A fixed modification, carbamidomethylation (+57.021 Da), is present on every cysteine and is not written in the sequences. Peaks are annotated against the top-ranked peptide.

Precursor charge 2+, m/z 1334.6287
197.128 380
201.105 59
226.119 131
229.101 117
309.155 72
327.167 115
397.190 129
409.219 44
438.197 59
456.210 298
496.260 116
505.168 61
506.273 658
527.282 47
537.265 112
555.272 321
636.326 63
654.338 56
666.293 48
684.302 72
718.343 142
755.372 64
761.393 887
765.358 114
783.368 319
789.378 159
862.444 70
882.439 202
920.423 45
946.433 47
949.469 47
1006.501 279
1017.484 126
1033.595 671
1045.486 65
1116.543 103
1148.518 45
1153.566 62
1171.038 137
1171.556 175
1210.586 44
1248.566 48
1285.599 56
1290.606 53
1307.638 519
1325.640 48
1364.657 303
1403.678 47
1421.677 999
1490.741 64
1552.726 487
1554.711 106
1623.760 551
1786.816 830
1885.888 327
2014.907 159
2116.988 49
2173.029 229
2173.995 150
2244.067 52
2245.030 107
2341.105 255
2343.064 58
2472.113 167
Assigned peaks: 409.219 (y3); 506.273 (y4); 761.393 (y7); 862.444 (y8); 949.469 (y9); 1006.501 (y10); 1153.566 (y11); 1210.586 (y12); 1307.638 (y13); 1364.657 (y14); 1421.677 (y15); 1552.726 (y16); 1623.760 (y17); 1786.816 (y18); 1885.888 (y19); 2014.907 (y20); 2173.029 (y22); 2244.067 (y23); 2341.105 (y24); 1171.038 (y24^2); 2472.113 (y25); 197.128 (b2); 496.260 (b5); 654.338 (b7); 783.368 (b8); 882.439 (b9); 1045.486 (b10); 1116.543 (b11); 1290.606 (y13-NH3); 1403.678 (y15-H2O); 636.326 (b7-H2O); 765.358 (b8-H2O); 755.372 (a8); 1325.640 (prec-H2O^2); 201.105 (int(PM-CO)); 226.119 (int(PAG)); 229.101 (int(PM)); 327.167 (int(PAGT)); 397.190 (int(PMPA)); 456.210 (int(PAGTE))
Candidate peptides:
* VPMPAGTEVYAMGGPGFGSTPGTPSFR (very strong)
Mass error: -1.2 ppm
Matched intensity: 77%
Bonds covered: 20 of 26
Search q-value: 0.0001
Stretches of unproven order: V1-P2, G6-T7, P21-T23, S25-R27

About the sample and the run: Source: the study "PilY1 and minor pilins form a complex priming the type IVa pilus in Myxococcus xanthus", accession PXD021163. The sample is from Myxococcus xanthus DK 1622. Sample details: strain: DK1622 derivative. Digestion was done with trypsin. Source instrument: Q Exactive.